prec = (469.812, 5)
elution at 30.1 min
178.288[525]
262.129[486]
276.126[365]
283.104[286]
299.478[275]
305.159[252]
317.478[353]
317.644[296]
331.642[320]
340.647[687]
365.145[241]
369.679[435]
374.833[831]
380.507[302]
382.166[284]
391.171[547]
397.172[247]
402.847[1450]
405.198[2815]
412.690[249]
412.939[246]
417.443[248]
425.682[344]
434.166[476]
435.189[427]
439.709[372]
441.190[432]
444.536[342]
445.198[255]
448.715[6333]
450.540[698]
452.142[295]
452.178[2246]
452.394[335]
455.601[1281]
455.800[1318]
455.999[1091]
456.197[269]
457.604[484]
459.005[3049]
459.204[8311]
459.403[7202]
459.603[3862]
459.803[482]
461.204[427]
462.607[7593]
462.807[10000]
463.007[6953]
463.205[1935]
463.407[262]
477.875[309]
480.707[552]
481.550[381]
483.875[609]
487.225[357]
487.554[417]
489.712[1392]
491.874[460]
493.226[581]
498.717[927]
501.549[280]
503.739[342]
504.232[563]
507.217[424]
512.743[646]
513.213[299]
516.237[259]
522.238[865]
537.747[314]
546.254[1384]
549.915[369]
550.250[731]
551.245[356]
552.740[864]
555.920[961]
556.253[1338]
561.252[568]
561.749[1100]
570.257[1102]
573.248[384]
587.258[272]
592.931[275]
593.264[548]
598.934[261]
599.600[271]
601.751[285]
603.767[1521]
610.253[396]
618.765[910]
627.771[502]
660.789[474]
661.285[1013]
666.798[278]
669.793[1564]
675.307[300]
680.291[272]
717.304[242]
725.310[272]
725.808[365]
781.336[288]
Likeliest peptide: no confident match

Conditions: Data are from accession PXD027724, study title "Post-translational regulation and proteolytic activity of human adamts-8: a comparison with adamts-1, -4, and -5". Organism of origin: Homo sapiens. The sample: material: recombinant osteopontin in vitro digest; treatment: ADAMTS8 digestion. The peptides result from digestion with trypsin. These are CID spectra acquired on Orbitrap Fusion Lumos.